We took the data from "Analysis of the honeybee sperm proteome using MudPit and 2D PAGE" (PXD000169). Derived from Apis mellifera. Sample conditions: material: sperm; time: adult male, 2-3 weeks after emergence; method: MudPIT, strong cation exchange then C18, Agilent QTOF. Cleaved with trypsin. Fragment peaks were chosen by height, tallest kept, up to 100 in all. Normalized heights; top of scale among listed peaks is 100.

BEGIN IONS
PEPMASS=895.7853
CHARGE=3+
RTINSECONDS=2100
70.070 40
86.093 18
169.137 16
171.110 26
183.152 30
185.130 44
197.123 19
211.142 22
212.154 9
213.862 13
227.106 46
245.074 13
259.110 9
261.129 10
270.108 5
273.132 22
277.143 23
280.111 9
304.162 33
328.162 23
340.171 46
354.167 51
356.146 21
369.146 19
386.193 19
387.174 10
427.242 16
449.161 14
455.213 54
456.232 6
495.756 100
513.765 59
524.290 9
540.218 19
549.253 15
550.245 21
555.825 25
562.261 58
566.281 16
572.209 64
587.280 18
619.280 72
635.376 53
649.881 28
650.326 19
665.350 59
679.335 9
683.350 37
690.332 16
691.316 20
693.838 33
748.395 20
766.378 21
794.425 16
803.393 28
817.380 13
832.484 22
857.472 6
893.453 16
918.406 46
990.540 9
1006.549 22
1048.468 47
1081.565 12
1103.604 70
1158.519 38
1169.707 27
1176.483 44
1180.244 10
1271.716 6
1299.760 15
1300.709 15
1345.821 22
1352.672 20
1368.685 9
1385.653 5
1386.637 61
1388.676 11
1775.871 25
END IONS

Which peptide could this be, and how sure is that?
PEEVPIEVPLPVPLEEDIAWEER
Confidence: 0.90
Not ruled out: n/a

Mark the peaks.
619.280: y4 | 1103.604: b10 | 1386.637: y11 | 665.350: b6 | 455.213: b4 | 227.106: b2 | 918.406: y7 | 1176.483: y9 | 1158.519: y9-H2O | 304.162: y2 | 693.838: y11^2 | 803.393: y6 | 1775.871: y15-NH3 | 328.162: a3 | 356.146: b3 | 690.332: y5 | 893.453: b8 | 1299.760: b12 | 1368.685: y11-H2O | 990.540: b9 | 1271.716: a12

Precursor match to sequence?
The expected m/z is 895.7934, making the error -9.1 ppm.

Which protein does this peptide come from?
Protein app1-like (LOC113219250, A0A7M7MU02), residues 350 to 372.

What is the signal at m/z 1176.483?
The peak at m/z 1176.483 belongs to y9, i.e. the last 9 residues (EEDIAWEER), charge 1+.

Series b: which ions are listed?
b2, b3, b4, b6, b8, b9, b10 and b12.